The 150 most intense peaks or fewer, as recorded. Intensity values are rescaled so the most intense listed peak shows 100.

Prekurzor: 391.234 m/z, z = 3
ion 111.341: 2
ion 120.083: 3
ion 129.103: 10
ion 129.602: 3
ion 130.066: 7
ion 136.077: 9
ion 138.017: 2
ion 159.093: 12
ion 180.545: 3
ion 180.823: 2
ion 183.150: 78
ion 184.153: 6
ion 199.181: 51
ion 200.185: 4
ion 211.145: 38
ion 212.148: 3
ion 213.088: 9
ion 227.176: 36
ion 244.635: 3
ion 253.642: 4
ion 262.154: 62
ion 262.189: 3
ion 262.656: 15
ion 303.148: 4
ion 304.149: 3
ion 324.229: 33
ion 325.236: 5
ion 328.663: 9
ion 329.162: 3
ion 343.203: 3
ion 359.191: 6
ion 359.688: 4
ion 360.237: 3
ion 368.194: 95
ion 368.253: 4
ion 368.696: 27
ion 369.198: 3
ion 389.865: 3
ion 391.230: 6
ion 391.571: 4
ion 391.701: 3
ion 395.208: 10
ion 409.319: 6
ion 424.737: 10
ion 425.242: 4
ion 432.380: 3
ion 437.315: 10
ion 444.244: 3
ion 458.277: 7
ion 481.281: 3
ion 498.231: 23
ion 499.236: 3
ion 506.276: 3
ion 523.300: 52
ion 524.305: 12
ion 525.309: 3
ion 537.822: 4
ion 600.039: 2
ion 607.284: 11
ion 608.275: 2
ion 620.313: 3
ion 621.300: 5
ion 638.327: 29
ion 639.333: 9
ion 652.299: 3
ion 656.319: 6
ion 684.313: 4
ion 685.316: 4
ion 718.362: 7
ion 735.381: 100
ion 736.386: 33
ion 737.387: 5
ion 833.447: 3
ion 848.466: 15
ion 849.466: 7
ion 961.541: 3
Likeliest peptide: PILLPDYRGK - 0.99
Mods: none; Formula: C55H90N14O14; Termini: one end was not made by the enzyme; Residues whose order the peaks leave open: R8-K10
Peaks accounted for: 129.103 y1-H2O; 136.077 imm(Y); 183.150 a2; 184.153 a2 13C; 199.181 int(IL-CO); 200.185 int(IL-CO) 13C; 211.145 b2; 212.148 b2 13C; 213.088 int(PD); 227.176 int(IL); 253.642 y4-NH3^2; 262.154 y4^2; 262.656 y4^2 13C; 324.229 b3; 325.236 b3 13C; 359.191 y6-H2O^2; 360.237 y3; 368.194 y6^2; 368.696 y6^2 13C; 369.198 y6^2 13C2; 409.319 a4; 424.737 y7^2; 425.242 y7^2 13C; 437.315 b4; 481.281 y8^2; 506.276 y4-NH3; 523.300 y4; 524.305 y4 13C; 525.309 y4 13C2; 537.822 y9^2; 620.313 y5-H2O; 621.300 y5-NH3; 638.327 y5; 639.333 y5 13C; 718.362 y6-NH3; 735.381 y6; 736.386 y6 13C; 737.387 y6 13C2; 848.466 y7; 849.466 y7 13C; 961.541 y8

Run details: The specimen is from Desulfofundulus sp. TPOSR. The sample: strain: TPOSR (DSM 110707); genome: GCF_011393055.1; material: cells; treatment: lactate (20 mM) as electron donor; time: mid-exponential phase. Peptides were produced with trypsin as the protease. The instrument in this experiment was Orbitrap Exploris 480; ions were fragmented by HCD.